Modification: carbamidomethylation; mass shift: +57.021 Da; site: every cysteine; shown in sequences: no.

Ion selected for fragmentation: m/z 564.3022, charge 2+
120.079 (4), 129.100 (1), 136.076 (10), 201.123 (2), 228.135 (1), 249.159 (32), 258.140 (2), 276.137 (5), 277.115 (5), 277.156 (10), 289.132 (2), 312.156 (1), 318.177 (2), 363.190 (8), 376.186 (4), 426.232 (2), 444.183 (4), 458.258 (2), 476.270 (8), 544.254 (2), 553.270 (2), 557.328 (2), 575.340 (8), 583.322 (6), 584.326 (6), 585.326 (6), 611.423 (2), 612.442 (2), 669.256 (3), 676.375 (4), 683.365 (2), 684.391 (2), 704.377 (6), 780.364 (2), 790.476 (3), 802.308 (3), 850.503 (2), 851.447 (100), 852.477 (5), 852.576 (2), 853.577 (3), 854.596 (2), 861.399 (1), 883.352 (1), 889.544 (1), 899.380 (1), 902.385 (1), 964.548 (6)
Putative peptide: YIFEVLSEK
Confidence: near certain, 99%
Modifications: none; Monoisotopic mass: 1126.5910 Da; Precursor mass error: -1.0 ppm; Bonds covered: 6 of 8; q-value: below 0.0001; Measured neutral mass: 1126.590 Da
Explained peaks: 120.08 (imm(F)), 136.08 (imm(Y)), 201.12 (int. LS), 249.16 (a2), 258.14 (y2-H2O), 277.16 (b2), 363.19 (y3), 376.19 (int. FEV), 426.23 (y7++), 458.26 (y4-H2O), 476.27 (y4), 553.27 (b4), 557.33 (y5-H2O), 575.34 (y5), 704.38 (y6), 851.45 (y7), 964.55 (y8)

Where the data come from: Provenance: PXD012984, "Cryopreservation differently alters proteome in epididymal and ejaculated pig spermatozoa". Source organism: Sus scrofa domesticus. Sample conditions: material: spermatozoa. Proteolysis: trypsin. The instrument in this experiment was TripleTOF 5600.